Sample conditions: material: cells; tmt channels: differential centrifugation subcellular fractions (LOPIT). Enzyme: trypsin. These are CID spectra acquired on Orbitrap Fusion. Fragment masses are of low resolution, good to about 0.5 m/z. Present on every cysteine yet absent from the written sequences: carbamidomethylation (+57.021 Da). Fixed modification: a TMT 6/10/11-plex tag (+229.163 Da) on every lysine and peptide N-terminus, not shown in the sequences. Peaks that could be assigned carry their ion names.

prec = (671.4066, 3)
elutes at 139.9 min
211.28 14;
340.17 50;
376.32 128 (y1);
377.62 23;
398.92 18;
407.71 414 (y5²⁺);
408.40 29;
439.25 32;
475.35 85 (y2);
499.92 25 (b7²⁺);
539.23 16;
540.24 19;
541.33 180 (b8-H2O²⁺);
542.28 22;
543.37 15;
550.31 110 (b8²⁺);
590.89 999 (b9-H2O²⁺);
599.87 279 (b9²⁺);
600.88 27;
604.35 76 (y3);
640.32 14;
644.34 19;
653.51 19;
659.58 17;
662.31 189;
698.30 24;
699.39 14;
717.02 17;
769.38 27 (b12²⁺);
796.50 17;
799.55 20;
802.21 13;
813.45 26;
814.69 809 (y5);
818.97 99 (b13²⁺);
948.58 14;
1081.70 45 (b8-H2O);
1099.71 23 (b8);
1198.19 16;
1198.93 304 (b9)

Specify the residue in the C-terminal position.
Lysine [K].

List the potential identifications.
AILNLDETVPLEVK
Reliability: 99%

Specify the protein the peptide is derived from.
Eukaryotic translation initiation factor 4E type (PAPYR_12485, A0ABQ8U1T4), residues 150 to 163.

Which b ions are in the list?
b7, b8, b9, b12 and b13.